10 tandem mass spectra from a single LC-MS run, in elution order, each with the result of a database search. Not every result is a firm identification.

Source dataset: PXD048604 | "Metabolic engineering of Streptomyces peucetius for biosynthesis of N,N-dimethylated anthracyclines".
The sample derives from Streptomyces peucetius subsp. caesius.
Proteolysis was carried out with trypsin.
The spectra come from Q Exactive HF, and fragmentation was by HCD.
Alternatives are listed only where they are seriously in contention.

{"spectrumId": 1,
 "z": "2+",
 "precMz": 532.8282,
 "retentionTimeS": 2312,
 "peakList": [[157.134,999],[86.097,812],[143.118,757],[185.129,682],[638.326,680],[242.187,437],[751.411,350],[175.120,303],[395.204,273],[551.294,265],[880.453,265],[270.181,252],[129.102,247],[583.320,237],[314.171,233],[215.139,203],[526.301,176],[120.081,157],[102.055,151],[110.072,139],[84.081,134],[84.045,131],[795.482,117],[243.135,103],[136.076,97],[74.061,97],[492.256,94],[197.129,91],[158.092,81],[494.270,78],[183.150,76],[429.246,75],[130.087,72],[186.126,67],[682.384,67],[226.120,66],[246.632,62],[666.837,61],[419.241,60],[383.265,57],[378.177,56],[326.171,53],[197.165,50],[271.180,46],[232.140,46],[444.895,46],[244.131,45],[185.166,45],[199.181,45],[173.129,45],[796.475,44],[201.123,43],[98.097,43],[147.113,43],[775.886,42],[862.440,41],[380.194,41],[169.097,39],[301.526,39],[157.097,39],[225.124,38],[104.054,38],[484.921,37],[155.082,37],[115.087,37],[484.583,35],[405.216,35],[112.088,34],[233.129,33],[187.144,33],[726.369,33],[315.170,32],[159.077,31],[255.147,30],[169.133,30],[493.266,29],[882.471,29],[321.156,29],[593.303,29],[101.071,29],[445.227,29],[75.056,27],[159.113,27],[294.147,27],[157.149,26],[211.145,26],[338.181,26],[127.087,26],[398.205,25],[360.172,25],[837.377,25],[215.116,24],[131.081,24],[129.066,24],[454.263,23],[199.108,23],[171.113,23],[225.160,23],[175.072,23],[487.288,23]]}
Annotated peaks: 84.081 = immonium K-NH3; 86.097 = immonium L/I; 129.102 = y1-H2O; 130.087 = y1-NH3; 143.118 = a1; 147.113 = y1; 171.113 = b1; 226.120 = internal PGA; 242.187 = a2; 270.181 = b2; 315.170 = y4-NH3; 380.194 = internal PPGAG; 383.265 = b3; 429.246 = y5; 526.301 = y6; 583.320 = y7; 682.384 = y8
Match: (cam)-IVLVGPPGAGK (prob. 0.75)

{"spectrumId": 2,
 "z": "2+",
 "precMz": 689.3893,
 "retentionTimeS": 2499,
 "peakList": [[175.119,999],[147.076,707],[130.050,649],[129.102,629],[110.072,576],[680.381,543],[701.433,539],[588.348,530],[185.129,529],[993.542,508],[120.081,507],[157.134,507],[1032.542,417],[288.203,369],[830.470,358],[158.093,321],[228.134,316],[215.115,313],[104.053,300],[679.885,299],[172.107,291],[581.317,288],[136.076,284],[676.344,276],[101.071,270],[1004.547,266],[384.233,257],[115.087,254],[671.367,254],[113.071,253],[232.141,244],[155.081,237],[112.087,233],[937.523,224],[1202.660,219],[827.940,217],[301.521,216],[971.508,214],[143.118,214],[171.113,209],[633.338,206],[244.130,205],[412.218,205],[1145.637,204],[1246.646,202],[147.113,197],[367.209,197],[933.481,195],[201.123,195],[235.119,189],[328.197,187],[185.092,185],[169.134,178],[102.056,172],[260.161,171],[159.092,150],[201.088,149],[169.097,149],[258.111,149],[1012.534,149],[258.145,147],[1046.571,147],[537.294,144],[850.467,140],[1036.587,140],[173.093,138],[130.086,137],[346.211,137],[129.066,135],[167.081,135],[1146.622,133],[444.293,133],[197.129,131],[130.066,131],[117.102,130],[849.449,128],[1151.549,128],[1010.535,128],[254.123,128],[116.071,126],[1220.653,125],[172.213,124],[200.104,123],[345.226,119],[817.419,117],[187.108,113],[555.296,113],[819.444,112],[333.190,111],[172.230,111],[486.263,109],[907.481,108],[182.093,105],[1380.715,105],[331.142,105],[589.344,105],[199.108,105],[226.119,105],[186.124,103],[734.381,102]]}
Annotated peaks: 102.056 = immonium E; 112.087 = immonium R-NH3; 136.076 = immonium Y; 143.118 = a2; 158.093 = y1-NH3; 171.113 = b2; 175.119 = y1; 215.115 = y2-NH3; 226.119 = internal GSV-H2O; 228.134 = b3; 232.141 = y2; 244.130 = internal GSV; 258.145 = internal LGS; 328.197 = y3-NH3; 345.226 = y3; 367.209 = b4-NH3; 384.233 = b4; 444.293 = y4; 588.348 = y6; 676.344 = b6; 679.885 = precursor-H2O++; 680.381 = precursor-NH3++; 701.433 = y7; 830.470 = y8; 933.481 = b9; 993.542 = y9; 1032.542 = b10; 1145.637 = b11; 1202.660 = b12; 1246.646 = y12-NH3
Match: LGGRYELGSVLGR with an M+1 precursor (prob. 0.99)

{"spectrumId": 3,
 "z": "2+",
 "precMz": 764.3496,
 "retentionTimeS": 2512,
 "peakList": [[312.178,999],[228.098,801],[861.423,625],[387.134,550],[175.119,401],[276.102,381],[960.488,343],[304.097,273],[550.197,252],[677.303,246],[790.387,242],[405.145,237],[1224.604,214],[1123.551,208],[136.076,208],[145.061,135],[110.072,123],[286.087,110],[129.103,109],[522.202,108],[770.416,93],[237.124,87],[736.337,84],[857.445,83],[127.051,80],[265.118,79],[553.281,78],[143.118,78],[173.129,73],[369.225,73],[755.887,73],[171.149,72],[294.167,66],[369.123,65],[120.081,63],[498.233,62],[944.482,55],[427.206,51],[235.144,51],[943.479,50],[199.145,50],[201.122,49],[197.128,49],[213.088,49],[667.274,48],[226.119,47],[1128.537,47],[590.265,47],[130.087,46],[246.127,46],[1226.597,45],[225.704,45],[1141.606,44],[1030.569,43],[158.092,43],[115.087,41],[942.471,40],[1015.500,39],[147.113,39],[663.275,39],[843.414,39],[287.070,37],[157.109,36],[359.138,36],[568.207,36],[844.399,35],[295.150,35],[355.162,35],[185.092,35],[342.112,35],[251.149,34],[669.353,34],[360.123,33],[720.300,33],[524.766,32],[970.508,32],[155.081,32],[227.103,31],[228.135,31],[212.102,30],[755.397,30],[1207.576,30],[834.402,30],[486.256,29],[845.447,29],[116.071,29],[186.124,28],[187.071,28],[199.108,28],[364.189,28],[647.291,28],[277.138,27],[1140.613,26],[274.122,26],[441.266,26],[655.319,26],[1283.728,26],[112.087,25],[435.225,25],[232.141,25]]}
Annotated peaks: 110.072 = immonium H; 112.087 = immonium R-NH3; 136.076 = immonium Y; 157.109 = y1-H2O; 158.092 = y1-NH3; 173.129 = internal LS-CO; 175.119 = y1; 201.122 = internal LS; 237.124 = internal TY-CO; 265.118 = internal TY; 276.102 = a2; 286.087 = b2-H2O; 294.167 = y2-H2O; 295.150 = y2-NH3; 304.097 = b2; 312.178 = y2; 364.189 = internal TYV; 387.134 = b3-H2O; 405.145 = b3; 427.206 = y3; 435.225 = internal TYVA; 550.197 = b4-H2O; 553.281 = y9-H2O++; 568.207 = b4; 590.265 = y4; 667.274 = b5; 677.303 = y5; 720.300 = b6-H2O; 790.387 = y6; 843.414 = y7-H2O; 844.399 = y7-NH3; 861.423 = y7; 942.471 = y8-H2O; 960.488 = y8; 1123.551 = y9; 1207.576 = y10-NH3; 1224.604 = y10
Match: DM(cam)TYVALSYDHR (prob. 0.50) / (cam)-DMTYVALSYDHR (prob. 0.20) / D(cam)MTYVALSYDHR (prob. 0.05)
Localization is not certain.

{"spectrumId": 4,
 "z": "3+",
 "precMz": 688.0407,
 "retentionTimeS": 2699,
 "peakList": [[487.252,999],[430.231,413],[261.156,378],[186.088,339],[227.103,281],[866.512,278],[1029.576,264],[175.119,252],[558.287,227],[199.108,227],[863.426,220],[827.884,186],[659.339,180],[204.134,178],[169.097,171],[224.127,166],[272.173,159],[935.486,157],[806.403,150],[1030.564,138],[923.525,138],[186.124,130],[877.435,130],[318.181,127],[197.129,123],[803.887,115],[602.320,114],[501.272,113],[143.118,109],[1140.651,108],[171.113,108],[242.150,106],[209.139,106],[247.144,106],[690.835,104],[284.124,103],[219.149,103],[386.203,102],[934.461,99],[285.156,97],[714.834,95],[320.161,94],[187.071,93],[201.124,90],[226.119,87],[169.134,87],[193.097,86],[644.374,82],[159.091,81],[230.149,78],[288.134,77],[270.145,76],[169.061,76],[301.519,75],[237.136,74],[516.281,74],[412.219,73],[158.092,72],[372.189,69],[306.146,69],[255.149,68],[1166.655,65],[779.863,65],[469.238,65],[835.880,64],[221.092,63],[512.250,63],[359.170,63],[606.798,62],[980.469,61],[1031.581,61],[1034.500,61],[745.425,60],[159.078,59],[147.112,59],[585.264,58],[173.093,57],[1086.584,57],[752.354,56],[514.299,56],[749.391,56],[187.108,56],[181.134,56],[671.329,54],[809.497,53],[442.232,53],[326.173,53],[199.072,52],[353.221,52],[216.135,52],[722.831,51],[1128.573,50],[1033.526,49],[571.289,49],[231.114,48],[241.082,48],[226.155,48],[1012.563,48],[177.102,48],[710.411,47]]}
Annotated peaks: 158.092 = a2; 169.061 = b2-NH3; 186.088 = b2; 186.124 = y1-H2O; 187.108 = y1-NH3; 204.134 = y1; 261.156 = y2; 270.145 = internal TAP; 284.124 = internal PEG; 285.156 = b3; 288.134 = internal GFT-H2O; 306.146 = internal GFT; 320.161 = internal VGY; 353.221 = internal PVVG; 372.189 = y3-H2O; 386.203 = b4; 469.238 = y4-H2O; 487.252 = y4; 514.299 = b5; 516.281 = internal PVVGY; 558.287 = y5; 659.339 = y6; 806.403 = y7; 809.497 = b8; 863.426 = y8; 866.512 = b9; 934.461 = y9; 1029.576 = b10; 1033.526 = y10
Match: ANVTKPVVGYVAGFTAPEGK(cam) (prob. 0.65) / ANVTKPVVGYVAGFTAPE(cam)GK (prob. 0.10)
Localization is not certain.

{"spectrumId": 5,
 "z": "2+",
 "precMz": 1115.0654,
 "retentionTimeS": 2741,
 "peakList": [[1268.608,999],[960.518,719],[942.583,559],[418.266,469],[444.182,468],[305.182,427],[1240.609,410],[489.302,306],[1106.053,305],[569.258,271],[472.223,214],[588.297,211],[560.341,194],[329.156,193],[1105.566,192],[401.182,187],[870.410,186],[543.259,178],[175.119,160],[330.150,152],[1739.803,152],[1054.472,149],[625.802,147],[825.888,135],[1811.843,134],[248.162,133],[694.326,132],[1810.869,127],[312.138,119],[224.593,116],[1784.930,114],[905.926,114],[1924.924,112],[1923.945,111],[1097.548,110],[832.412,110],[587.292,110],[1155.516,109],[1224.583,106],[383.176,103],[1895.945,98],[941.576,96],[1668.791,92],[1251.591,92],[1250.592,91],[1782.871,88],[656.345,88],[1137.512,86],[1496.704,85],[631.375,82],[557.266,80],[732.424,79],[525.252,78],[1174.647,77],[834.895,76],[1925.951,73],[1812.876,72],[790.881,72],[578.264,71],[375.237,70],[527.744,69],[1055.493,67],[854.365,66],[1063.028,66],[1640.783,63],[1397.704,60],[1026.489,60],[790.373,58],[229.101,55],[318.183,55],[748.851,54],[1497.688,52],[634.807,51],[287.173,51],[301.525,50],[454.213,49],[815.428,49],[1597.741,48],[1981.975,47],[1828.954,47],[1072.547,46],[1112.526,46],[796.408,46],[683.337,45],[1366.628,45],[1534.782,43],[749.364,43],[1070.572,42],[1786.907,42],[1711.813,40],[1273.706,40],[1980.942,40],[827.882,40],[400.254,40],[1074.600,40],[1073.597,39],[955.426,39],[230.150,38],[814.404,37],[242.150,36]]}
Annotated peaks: 229.101 = internal PM; 230.150 = y2-H2O; 242.150 = internal ALG; 248.162 = y2; 287.173 = y3-H2O; 305.182 = y3; 312.138 = internal PMT-H2O; 329.156 = b3; 330.150 = internal PMT; 400.254 = y4-H2O; 401.182 = internal PMTA; 418.266 = y4; 444.182 = b4; 472.223 = internal PMTAA; 489.302 = y5; 543.259 = internal PMTAAA; 557.266 = b5; 560.341 = y6; 569.258 = b10-H2O++; 578.264 = b10++; 625.802 = b11-H2O++; 631.375 = y7; 634.807 = b11++; 683.337 = b12++; 694.326 = b6; 732.424 = y8; 748.851 = b13++; 790.373 = b14-H2O++; 790.881 = b14-H2O++ isotope; 825.888 = b15-H2O++; 834.895 = b15++; 854.365 = b7; 870.410 = b16++; 905.926 = b17++; 960.518 = y10; 1054.472 = b9; 1073.597 = y11; 1074.600 = y11 isotope; 1105.566 = precursor-H2O++; 1106.053 = precursor-NH3++; 1137.512 = b10-H2O; 1155.516 = b10; 1174.647 = y12; 1240.609 = a11; 1250.592 = b11-H2O; 1251.591 = b11-NH3; 1268.608 = b11; 1273.706 = y13; 1496.704 = b13; 1534.782 = y15; 1597.741 = b14; 1640.783 = a15; 1668.791 = b15; 1711.813 = a16; 1739.803 = b16; 1782.871 = a17; 1784.930 = y17; 1810.869 = b17; 1895.945 = a18; 1923.945 = b18; 1980.942 = b19
Match: RGDDLHC(cam)TVTIPMTAAALGTK with an M+1 precursor (prob. 0.99)

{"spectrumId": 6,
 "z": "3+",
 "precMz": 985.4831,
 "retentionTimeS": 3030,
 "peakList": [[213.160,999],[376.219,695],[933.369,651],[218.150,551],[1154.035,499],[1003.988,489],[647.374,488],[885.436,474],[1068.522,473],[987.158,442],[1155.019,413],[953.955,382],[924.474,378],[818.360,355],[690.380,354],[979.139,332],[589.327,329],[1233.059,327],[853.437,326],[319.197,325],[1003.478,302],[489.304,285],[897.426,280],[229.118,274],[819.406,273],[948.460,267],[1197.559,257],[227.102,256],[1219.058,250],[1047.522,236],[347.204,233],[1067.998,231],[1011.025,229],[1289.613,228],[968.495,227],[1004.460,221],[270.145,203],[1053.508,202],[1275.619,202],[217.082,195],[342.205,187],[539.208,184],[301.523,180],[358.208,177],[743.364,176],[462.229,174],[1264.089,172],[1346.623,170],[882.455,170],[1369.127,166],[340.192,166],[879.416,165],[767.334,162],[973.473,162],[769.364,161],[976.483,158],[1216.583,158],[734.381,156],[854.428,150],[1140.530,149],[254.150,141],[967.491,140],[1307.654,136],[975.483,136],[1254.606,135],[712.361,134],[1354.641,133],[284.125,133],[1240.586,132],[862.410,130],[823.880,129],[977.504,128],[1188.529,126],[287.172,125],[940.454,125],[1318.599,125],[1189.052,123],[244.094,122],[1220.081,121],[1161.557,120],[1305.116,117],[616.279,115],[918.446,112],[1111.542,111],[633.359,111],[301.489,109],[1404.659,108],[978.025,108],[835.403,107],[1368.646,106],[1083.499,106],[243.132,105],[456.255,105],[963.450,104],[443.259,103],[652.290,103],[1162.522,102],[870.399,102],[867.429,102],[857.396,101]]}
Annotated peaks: 218.150 = y2; 319.197 = y3; 342.205 = internal IVE; 358.208 = y4-H2O; 376.219 = y4; 489.304 = y5; 616.279 = b5; 647.374 = y7; 767.334 = b13++; 818.360 = b7; 819.406 = y9; 823.880 = b14++; 885.436 = y24+++; 897.426 = b15++; 933.369 = b8; 948.460 = y10; 953.955 = b16++; 979.139 = precursor-H2O+++; 1003.478 = b17++; 1003.988 = b17++ isotope; 1011.025 = y19++; 1047.522 = y11; 1067.998 = b18++; 1154.035 = b20++; 1188.529 = b21-H2O++; 1189.052 = b21-NH3++; 1197.559 = b21++; 1233.059 = b22++; 1289.613 = b23++; 1368.646 = b25++
Match: LADC(cam)RSDDVERSELFIVEGDSALGTAK with an M+1 precursor (prob. 0.98)

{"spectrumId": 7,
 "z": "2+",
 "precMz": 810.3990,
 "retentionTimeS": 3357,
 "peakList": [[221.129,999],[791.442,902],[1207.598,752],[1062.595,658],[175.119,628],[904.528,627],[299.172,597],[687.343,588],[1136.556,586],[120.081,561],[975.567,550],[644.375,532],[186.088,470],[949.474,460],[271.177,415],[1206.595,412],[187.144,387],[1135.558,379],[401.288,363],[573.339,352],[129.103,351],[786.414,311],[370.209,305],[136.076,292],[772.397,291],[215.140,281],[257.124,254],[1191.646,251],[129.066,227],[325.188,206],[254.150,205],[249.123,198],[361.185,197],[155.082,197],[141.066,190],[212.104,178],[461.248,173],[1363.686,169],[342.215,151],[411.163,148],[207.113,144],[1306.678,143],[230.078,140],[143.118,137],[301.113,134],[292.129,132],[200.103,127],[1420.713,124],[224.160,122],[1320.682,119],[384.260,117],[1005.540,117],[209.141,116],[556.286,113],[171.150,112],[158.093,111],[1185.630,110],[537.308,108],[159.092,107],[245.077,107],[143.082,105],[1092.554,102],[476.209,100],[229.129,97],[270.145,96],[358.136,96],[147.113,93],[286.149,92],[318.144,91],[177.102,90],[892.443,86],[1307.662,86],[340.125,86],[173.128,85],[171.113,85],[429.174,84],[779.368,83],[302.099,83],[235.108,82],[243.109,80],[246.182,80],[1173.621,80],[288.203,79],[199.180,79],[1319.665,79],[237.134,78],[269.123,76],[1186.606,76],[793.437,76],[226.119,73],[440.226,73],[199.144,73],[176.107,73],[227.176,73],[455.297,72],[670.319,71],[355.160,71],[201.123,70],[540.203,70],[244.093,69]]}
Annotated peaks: 120.081 = immonium F; 129.066 = b2; 158.093 = y1-NH3; 175.119 = y1; 186.088 = internal GAG; 200.103 = b3; 229.129 = a4; 230.078 = internal GGD; 243.109 = internal GAGG; 244.093 = internal AGD; 257.124 = b4; 271.177 = y2-NH3; 288.203 = y2; 301.113 = internal AGGD; 302.099 = internal GDE; 384.260 = y3-NH3; 401.288 = y3; 411.163 = b6-H2O; 429.174 = b6; 540.203 = b7-H2O; 573.339 = y5; 644.375 = y6; 791.442 = y7; 904.528 = y8; 975.567 = y9; 1062.595 = y10; 1173.621 = y11-H2O; 1191.646 = y11; 1306.678 = y12; 1363.686 = y13; 1420.713 = y14
Match: AGAGGDESALFAGDLLR (prob. 0.90)

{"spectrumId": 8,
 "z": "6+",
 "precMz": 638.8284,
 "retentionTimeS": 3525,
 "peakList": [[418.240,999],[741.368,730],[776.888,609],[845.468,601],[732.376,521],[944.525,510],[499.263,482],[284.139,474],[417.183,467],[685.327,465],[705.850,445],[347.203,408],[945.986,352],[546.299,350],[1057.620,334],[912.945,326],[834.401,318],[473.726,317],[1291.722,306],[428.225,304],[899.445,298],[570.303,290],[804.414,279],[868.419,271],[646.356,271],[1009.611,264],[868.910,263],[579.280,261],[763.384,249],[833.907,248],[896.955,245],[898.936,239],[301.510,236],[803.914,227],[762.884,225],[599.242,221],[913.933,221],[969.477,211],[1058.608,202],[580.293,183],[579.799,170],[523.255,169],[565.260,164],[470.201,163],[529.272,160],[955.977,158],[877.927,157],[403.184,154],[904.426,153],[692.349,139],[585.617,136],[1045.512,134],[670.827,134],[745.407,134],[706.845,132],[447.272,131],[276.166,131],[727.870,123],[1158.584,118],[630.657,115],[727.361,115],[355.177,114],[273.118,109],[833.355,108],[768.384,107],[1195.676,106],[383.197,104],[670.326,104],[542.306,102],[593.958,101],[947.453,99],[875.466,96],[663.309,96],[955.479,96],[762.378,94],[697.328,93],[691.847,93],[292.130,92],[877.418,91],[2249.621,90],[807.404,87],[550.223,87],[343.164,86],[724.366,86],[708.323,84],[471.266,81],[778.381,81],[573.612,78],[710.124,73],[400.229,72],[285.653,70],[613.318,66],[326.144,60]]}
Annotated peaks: 273.118 = internal ANS; 276.166 = y2; 284.139 = internal PW; 285.653 = b6++; 343.164 = b7++; 347.203 = y3; 355.177 = internal PWA; 400.229 = y4-H2O; 418.240 = y4; 428.225 = b4; 447.272 = internal PHLV; 470.201 = internal PWAD; 471.266 = a5; 499.263 = b5; 529.272 = y5-NH3; 542.306 = a6; 546.299 = y5; 565.260 = b11++; 570.303 = b6; 599.242 = internal PWADE; 630.657 = y16+++; 646.356 = y11++; 670.326 = b13++; 670.827 = b13++ isotope; 685.327 = b7; 697.328 = b14-NH3++; 705.850 = b14++; 732.376 = y6; 741.368 = b15++; 768.384 = b16-NH3++; 776.888 = b16++; 803.914 = y14++; 804.414 = y14++ isotope; 833.907 = b17++; 834.401 = b17++ isotope; 845.468 = y7; 868.419 = b18-H2O++; 868.910 = b18-NH3++; 877.418 = b18++; 877.927 = b18++ isotope; 896.955 = y15++; 904.426 = b19-NH3++; 912.945 = b19++; 944.525 = y8; 969.477 = b20++; 1057.620 = y9; 1291.722 = y11
Match: RAAEAADC(cam)AGRPLAAANSALPWADEPHLVLWQAATR with an M+1 precursor (prob. 0.99)

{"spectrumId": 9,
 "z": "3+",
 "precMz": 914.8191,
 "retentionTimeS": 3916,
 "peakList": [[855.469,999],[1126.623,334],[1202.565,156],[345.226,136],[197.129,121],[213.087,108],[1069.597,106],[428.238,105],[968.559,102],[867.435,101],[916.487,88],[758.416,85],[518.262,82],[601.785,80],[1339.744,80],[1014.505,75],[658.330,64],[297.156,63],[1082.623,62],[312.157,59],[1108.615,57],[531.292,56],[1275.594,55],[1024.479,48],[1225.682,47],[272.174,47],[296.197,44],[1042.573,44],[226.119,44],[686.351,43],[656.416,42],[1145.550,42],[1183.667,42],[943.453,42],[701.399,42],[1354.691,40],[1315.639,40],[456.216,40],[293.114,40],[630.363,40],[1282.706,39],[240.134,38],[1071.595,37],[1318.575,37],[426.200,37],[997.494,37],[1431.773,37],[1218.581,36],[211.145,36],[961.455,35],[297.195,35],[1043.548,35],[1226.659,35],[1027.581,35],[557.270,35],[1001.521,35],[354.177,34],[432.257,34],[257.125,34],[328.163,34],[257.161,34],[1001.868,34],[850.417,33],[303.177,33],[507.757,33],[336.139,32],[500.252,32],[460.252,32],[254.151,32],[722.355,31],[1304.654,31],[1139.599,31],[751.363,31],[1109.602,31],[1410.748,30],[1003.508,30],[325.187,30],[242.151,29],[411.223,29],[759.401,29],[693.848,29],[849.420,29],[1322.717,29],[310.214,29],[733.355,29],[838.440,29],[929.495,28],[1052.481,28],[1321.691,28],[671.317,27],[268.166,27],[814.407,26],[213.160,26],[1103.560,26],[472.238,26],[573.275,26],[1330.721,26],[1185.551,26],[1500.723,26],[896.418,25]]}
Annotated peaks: 197.129 = internal PV; 211.145 = internal LP; 226.119 = internal PGA; 242.151 = internal GLA; 254.151 = internal GPV; 257.125 = internal QQ; 257.161 = y2-NH3; 268.166 = internal LPG; 325.187 = internal PGAV; 328.163 = b4; 345.226 = y3; 428.238 = y9++; 456.216 = b5; 460.252 = y4; 531.292 = y5; 557.270 = b6; 630.363 = y6; 671.317 = b8; 701.399 = y7; 758.416 = y8; 838.440 = y9-NH3; 849.420 = b10-H2O; 850.417 = b10-NH3; 855.469 = y9; 867.435 = b10; 929.495 = y20-NH3++; 968.559 = y10; 997.494 = b11-NH3; 1014.505 = b11; 1069.597 = y11; 1108.615 = y12-H2O; 1109.602 = y12-NH3; 1126.623 = y12; 1218.581 = b13; 1225.682 = y13; 1282.706 = y14; 1322.717 = y15-NH3; 1339.744 = y15; 1410.748 = y16
Match: AAGQQTGGPVFM(ox)GLAGGVGTLPGAVADAVR with an M+1 precursor (prob. 0.90)

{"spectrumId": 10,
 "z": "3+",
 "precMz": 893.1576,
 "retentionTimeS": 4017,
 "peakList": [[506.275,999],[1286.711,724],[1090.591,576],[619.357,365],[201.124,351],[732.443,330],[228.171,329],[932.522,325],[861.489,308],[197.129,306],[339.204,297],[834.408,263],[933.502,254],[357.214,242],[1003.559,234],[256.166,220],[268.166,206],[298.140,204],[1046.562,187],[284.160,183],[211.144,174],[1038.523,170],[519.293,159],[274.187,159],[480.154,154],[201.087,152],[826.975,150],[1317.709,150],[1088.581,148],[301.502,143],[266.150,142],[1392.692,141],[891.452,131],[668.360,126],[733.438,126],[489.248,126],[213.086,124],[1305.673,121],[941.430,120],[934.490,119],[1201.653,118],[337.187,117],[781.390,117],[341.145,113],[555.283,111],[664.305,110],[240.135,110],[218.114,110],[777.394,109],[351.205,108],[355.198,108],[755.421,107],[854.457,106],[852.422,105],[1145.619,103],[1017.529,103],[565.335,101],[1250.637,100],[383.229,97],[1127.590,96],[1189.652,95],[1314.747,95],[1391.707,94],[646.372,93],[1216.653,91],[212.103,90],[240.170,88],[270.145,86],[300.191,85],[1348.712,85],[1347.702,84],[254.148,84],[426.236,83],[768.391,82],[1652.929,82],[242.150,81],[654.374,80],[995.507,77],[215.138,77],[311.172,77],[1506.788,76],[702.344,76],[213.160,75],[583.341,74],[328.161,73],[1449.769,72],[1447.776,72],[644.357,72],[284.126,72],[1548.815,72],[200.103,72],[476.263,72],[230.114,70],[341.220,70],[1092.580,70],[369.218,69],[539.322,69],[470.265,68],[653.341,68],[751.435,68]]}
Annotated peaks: 201.124 = b2; 212.103 = internal SAA-H2O; 230.114 = internal SAA; 266.150 = internal PVS-H2O; 284.160 = internal PVS; 300.191 = b3; 355.198 = internal PVSA; 383.229 = b4-H2O; 426.236 = internal PVSAA; 470.265 = b5-H2O; 489.248 = y4-NH3; 506.275 = y4; 583.341 = b6-H2O; 619.357 = y5; 654.374 = b7-H2O; 732.443 = y6; 755.421 = b8-H2O; 861.489 = y7; 932.522 = y8; 1003.559 = y9; 1090.591 = y10; 1189.652 = y11; 1286.711 = y12; 1449.769 = y13; 1506.788 = y14
Match: SLVTSLATLN(deam)GLGYPVSAAELLPYAR (prob. 0.85)